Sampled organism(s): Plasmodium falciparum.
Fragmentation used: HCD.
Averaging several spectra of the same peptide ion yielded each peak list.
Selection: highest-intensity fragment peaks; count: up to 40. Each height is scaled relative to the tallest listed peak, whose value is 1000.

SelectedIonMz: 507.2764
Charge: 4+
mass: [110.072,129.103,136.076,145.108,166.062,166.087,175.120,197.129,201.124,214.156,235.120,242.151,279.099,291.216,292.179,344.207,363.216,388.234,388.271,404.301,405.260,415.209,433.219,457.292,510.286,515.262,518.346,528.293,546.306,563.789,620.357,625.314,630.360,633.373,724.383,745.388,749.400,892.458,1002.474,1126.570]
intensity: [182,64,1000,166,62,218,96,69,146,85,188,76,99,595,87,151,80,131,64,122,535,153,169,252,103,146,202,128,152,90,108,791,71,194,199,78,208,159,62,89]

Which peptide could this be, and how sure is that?
[iTRAQ4plex]-NSSLLQIPHFDENIVR
Match confidence: high

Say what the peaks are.
175.12 = y1; 630.36 = y5; 745.39 = y6; 892.46 = y7; 515.26 = y8²⁺; 1126.57 = y9; 563.79 = y9²⁺; 433.22 = b3; 546.31 = b4; 415.21 = b3-H2O; 528.29 = b4-H2O; 110.07 = imm. H; 145.11 = cleaved tag

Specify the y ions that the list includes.
y1, y5, y6, y7, y8 and y9.